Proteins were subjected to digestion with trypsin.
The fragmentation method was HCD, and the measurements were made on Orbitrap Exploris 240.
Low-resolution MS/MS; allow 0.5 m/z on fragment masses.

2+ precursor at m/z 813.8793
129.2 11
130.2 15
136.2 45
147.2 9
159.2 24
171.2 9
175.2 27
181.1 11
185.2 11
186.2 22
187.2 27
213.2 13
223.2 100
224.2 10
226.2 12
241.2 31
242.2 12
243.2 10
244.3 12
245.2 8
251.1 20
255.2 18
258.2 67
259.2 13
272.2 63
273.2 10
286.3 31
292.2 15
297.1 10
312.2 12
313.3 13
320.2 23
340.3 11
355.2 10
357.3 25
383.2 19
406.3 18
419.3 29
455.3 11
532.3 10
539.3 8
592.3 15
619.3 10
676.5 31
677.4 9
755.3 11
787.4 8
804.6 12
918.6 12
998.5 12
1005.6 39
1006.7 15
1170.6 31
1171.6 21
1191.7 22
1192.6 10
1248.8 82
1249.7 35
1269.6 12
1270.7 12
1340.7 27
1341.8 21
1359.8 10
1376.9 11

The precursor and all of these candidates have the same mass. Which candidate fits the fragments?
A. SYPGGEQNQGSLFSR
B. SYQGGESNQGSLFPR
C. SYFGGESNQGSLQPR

Candidate B. The b and y ions that match come to 3 for A, 13 for B and 5 for C.

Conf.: 99%
Annotated peaks: {"175.2": "y1", "272.2": "y2", "532.3": "y4", "619.3": "y5", "676.5": "y6", "804.6": "y7", "918.6": "y8", "1005.6": "y9", "1191.7": "y11", "1248.8": "y12", "251.1": "b2", "255.2": "y2-NH3", "223.2": "a2", "419.3": "b4-NH3 or y3", "136.2": "imm Y", "677.4": "y6 isotope", "1006.7": "y9 isotope", "1192.6": "y11 isotope", "1249.7": "y12 isotope"}